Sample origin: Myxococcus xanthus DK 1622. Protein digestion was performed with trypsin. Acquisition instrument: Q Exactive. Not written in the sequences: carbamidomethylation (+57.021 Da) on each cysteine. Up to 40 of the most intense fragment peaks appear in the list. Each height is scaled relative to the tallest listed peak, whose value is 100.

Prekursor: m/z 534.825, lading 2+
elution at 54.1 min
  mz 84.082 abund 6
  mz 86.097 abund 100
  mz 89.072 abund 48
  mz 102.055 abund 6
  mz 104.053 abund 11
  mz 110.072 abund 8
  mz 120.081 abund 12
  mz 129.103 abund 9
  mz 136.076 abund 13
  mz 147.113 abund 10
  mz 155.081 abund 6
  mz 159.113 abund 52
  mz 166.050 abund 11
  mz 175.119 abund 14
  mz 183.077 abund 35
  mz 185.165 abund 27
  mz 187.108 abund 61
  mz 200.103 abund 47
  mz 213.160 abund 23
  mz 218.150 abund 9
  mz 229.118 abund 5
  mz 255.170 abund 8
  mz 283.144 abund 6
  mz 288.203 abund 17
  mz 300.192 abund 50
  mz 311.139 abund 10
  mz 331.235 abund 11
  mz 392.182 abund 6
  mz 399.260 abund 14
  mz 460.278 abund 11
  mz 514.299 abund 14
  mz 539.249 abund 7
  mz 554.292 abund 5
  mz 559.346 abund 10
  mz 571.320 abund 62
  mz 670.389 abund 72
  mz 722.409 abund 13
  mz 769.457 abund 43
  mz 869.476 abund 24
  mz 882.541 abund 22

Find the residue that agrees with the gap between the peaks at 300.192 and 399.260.
The separation is 99.068, consistent with valine (V) at residue mass 99.068.

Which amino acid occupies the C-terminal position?
Arginine, symbol R.

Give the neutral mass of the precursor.
By the relation M = (m/z − 1.00728) × 2, M is 1067.635 Da.

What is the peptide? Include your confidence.
SVIVVGPELR
Match probability: 99%
Other possibilities: none found

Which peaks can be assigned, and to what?
175.119: y1, 288.203: y2, 514.299: y4, 571.320: y5, 670.389: y6, 769.457: y7, 882.541: y8, 187.108: b2, 300.192: b3, 399.260: b4, 554.292: y5-NH3, 159.113: a2, 155.081: int GP, 185.165: int VI-CO, 213.160: int VI, 86.097: immonium L/I, 102.055: immonium E
Likely co-fragmented peptide: AQFYVELAK (2+, m/z 534.79): 147.113: y1, 200.103: b2, 218.150: y2, 331.235: y3, 460.278: y4, 559.346: y5, 722.409: y6, 869.476: y7